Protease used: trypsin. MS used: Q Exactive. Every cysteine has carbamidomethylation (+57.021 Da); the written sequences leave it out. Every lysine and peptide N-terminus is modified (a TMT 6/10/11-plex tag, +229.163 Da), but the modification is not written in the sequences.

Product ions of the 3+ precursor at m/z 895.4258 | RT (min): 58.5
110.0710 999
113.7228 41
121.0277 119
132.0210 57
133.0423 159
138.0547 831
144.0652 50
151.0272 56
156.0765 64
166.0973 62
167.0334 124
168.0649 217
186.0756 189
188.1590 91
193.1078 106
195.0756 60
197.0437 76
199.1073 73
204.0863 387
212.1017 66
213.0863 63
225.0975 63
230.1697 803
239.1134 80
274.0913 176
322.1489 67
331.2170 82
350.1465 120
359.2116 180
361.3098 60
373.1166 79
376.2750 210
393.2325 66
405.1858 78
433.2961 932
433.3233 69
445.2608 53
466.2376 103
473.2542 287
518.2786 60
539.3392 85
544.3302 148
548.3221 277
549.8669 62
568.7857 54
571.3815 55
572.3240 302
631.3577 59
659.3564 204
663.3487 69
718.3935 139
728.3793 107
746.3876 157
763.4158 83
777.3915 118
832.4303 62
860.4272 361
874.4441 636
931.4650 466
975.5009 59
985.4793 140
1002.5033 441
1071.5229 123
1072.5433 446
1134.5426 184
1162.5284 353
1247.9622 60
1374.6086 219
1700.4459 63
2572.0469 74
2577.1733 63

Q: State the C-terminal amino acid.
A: K, that is, lysine.

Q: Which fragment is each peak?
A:
376.28	y1 +K
433.30	y2 +G
548.32	y3 +D
663.35	y4 +D
777.39	y5 +N
874.44	y6 +P
1072.54	y8 +PT
359.21	b1 +E
473.25	b2 +N
572.32	b3 +V
659.36	b4 +S
746.39	b5 +S
860.43	b6 +N
931.47	b7 +A
1002.50	b8 +A
1162.53	b9 +C
1374.61	b11 +PD
728.38	b5-H2O
985.48	b8-NH3
331.22	a1
445.26	a2
544.33	a3
631.36	a4
718.39	a5
832.43	a6
1134.54	a9
199.11	int. TP
212.10	int. PN
213.09	int. PD
239.11	int. HT
350.15	int. PDH
373.12	int. CPD
110.07	imm. H
133.04	imm. C(cam)
230.17	intact tag

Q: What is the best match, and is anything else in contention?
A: ENVSSNAACPDHTPTPNDDGK, probability 99%